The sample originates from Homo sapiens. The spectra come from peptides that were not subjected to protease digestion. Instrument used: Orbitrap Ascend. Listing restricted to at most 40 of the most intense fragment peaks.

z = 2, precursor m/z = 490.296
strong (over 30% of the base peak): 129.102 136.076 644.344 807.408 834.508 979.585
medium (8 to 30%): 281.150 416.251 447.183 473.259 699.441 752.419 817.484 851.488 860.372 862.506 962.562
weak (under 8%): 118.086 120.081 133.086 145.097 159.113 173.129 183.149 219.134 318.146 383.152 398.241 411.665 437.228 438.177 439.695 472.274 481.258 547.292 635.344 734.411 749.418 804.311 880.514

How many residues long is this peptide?
It has 8 residues.

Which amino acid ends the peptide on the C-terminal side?
Valine [V].

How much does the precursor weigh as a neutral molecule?
978.577 Da, the result of (m/z minus 1.00728) times 2.

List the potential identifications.
KVTKELYV [98%]

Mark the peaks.
118.086 = y1, 136.076 = imm Y, 281.150 = y2, 472.274 = int. TKEL, 699.441 = b6, 734.411 = y6-18, 752.419 = y6, 834.508 = a7, 851.488 = y7, 862.506 = b7, 979.585 = precursor

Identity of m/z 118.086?
Ion: y1. m/z: 118.086. Corresponds to the last residue (V), charge 1+.

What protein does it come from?
Transcriptional regulator ATRX (ATRX, P46100), residues 581 to 588.